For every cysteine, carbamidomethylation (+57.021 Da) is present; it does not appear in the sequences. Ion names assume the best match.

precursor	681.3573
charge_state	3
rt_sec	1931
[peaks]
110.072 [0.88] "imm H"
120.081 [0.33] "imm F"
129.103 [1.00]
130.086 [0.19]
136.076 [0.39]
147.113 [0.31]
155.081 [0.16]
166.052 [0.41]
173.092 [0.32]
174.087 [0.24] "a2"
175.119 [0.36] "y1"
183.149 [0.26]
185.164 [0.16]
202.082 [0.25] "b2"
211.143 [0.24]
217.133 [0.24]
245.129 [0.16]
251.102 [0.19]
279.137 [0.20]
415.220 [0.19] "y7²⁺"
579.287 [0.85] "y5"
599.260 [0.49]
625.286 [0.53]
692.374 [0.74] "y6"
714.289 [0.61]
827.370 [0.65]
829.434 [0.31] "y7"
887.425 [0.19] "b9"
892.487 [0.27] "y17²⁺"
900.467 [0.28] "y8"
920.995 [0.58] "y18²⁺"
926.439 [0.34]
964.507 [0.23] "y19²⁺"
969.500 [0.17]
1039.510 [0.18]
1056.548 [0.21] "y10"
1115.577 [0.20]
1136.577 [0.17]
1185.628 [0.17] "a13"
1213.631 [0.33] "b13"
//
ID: NSGSQSARVVGVAHLGEAFR
Reliability: very strong, 99%
Mods: none
Calculated monoisotopic mass: 2041.0453 Da
Precursor mass error: +2.3 ppm
Share of listed intensity explained: 46%
Cleavages seen: 10 of 19
Measured neutral mass: 2041.050 Da
Residues the ladder does not order: S4-V9, G11-V12, G16-F19

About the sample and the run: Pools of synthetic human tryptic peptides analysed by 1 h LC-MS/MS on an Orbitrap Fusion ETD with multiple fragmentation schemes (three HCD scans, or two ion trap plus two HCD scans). The sample: run type: standard. Fragmented using HCD. Material: synthetic peptides.